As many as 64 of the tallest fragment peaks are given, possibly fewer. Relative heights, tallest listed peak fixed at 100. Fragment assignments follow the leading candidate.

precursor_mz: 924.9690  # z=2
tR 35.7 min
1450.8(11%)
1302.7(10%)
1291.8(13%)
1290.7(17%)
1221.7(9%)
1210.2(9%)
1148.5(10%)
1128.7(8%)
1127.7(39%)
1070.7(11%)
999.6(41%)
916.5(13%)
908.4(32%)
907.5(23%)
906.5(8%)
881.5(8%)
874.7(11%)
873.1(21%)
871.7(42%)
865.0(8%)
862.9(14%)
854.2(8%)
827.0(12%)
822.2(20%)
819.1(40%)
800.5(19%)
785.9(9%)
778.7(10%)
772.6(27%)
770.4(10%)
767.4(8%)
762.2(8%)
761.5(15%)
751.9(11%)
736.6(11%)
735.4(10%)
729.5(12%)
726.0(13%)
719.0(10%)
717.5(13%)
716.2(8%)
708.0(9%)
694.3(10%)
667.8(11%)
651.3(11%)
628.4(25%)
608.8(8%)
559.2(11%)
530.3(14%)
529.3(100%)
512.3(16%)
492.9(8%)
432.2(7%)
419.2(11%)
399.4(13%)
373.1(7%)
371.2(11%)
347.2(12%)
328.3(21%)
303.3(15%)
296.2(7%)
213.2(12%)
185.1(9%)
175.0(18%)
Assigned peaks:
y1+	175.0
y2+	303.3
y3+	432.2
y4+	529.3
y5+	628.4
y6+	729.5
y7+	800.5
y8+	871.7
y9+	999.6
y10+	1070.7
y11+	1127.7
y12+	1290.7
y13+	1450.8
y13++	726.0
y15++	819.1
b2+	213.2
b3+	328.3
b4+	399.4
b5+	559.2
b12+	1221.7
y4-NH3+	512.3
b13-H2O+	1302.7
a2+	185.1
a4+	371.2
a6+	694.3
b7-H2O+ or y14++	761.5
y4+ 13C	530.3
y11+ 13C	1128.7
y12+ 13C	1291.8
Ranking: {"IVDAC[Carbamidomethyl]YGAQAATVPEKR": "firm"}
PTMs: carbamidomethylation on C5 | Formula: C79H129N23O26S | Calculated mass: 1847.9200 Da | Error: +1.9 ppm | Intensity explained: 58% | Bonds covered: 15 of 16 | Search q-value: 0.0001 | Order not fixed by the main ion series: I1-V2

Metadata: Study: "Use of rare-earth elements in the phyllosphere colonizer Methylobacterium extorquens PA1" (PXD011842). Sample source (organism): Methylorubrum extorquens PA1. Sample details: strain: PA1; material: bacterial cells. Enzyme: trypsin. MS2 spectra: HCD, acquired on Orbitrap Fusion. Fragments were measured at unit resolution, so match them within 0.5 m/z.